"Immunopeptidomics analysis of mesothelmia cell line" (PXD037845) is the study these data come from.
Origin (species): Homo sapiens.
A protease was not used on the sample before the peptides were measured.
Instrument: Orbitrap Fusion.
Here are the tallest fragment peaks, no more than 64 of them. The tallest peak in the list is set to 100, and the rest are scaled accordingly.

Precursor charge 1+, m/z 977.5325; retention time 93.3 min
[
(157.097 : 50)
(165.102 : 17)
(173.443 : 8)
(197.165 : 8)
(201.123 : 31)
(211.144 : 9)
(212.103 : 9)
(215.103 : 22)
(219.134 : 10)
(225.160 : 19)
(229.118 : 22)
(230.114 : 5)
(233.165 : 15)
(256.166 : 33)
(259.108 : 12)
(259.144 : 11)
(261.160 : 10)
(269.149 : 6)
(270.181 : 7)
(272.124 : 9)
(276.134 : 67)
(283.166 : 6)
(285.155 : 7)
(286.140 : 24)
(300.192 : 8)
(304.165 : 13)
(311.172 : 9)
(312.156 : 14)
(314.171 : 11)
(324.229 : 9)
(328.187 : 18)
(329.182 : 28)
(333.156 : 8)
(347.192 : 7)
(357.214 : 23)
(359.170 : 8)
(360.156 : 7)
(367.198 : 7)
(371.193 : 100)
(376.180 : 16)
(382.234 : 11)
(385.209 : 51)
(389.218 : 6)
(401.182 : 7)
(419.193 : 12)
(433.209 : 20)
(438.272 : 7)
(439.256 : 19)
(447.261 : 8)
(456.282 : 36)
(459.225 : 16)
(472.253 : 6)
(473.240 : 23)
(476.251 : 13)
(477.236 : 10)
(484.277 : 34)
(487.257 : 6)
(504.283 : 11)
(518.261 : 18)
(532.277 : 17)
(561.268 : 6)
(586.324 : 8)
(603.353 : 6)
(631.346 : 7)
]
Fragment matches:
m/z 219.134: y2
m/z 347.192: y3
m/z 157.097: b2
m/z 256.166: b3
m/z 371.193: b4
m/z 484.277: b5
m/z 631.346: b6
m/z 201.123: y2-H2O
m/z 329.182: y3-H2O
m/z 476.251: y4-H2O
m/z 477.236: y4-NH3
m/z 456.282: a5
m/z 603.353: a6
m/z 314.171: int(VVD)
m/z 328.187: int(VDI)
m/z 389.218: int(IFQ)
Plausible peptides:
1. GVVDIFQTV (very high, 99%)
Mods: none | Elemental formula: C45H72N10O14 | Matched intensity: 38% | Neutral mass: 976.525 Da | Residues whose order the peaks leave open: G1-V2, T8-V9